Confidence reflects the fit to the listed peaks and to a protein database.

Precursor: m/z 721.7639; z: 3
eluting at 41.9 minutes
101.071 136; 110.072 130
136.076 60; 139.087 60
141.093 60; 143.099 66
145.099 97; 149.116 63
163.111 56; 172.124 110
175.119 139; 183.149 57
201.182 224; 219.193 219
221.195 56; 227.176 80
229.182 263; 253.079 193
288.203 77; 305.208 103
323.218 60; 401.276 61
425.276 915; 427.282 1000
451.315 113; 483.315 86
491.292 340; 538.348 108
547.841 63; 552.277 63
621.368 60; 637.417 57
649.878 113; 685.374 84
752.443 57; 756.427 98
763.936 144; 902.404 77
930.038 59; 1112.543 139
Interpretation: (itraq8)-K(itraq8)EDIFGIDVSK(itraq8)
Match probability: 0.99
Lower-ranked matches: none found
Modified residues: an iTRAQ 8-plex tag on the N-terminus, an iTRAQ 8-plex tag on K1 and an iTRAQ 8-plex tag on K11
Elemental formula: C77[13C]21H163N22[15N]3O28
Theoretical neutral mass: 2162.2715 Da
Error: -0.8 ppm
Share of listed intensity explained: 17%
Residues the ladder does not order: K1-D3, I4-F5
Fragment assignments: y1 at 451.315 | b3^2 at 491.292 | y2 at 538.348 | b5^2 at 621.368 | y3 at 637.417 | b6^2 at 649.878 | y4 at 752.443 | b8^2 at 763.936

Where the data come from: The biological material was derived from Penaeus vannamei. Proteins were digested with trypsin. The spectra were recorded on Q Exactive HF.